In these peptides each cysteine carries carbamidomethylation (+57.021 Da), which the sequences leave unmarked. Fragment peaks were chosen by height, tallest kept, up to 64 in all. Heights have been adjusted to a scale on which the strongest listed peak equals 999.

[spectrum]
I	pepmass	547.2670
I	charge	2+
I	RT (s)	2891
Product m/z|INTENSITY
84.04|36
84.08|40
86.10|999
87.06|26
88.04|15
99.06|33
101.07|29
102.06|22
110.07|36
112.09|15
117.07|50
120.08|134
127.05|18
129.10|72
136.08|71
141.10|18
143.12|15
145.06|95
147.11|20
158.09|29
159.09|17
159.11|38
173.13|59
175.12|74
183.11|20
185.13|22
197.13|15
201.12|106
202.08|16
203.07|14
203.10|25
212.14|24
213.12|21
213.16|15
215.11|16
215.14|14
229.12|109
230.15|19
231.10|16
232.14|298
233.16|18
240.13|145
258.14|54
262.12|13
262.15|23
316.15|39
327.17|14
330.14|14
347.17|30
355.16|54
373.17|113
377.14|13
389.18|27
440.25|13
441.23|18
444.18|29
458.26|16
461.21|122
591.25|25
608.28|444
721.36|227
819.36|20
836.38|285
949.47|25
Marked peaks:
m/z 86.10: imm(L/I)
m/z 87.06: imm(N)
m/z 88.04: imm(D)
m/z 112.09: imm(R-NH3)
m/z 117.07: a2
m/z 120.08: imm(F)
m/z 127.05: b2-H2O
m/z 145.06: b2
m/z 158.09: y1-NH3
m/z 173.13: int(SL-CO)
m/z 175.12: y1
m/z 183.11: int(SL-H2O)
m/z 201.12: int(SL)
m/z 215.11: y2-NH3
m/z 229.12: int(LD)
m/z 230.15: a3
m/z 232.14: y2
m/z 240.13: b3-H2O
m/z 258.14: b3
m/z 262.12: int(FN)
m/z 316.15: int(SLD)
m/z 330.14: y3-NH3
m/z 347.17: y3
m/z 355.16: b4-H2O
m/z 373.17: b4
m/z 377.14: int(FND)
m/z 444.18: y4-NH3
m/z 461.21: y4
m/z 591.25: y5-NH3
m/z 608.28: y5
m/z 721.36: y6
m/z 819.36: y7-NH3
m/z 836.38: y7
m/z 949.47: y8
Hits:
* GSLDIFNDGR	almost certain
Mods: none
Formula: C46H72N14O17
Calculated mass: 1092.5200 Da
Error: -0.5 ppm
Explained intensity: 83%
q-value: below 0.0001
Protein: DOMON domain-containing protein (PTTT1_LOCUS41772, A0A8J9STU0)
Protein's organism: Phaeodactylum tricornutum
Precursor neutral mass: 1092.519 Da
Order taken from the database: G1-S2

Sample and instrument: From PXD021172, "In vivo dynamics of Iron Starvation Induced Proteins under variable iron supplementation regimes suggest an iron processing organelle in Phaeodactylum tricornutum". Species: Phaeodactylum tricornutum. Recorded for this sample: material: cells. Digestion was done with trypsin. What were the spectra measured on? Q Exactive Plus.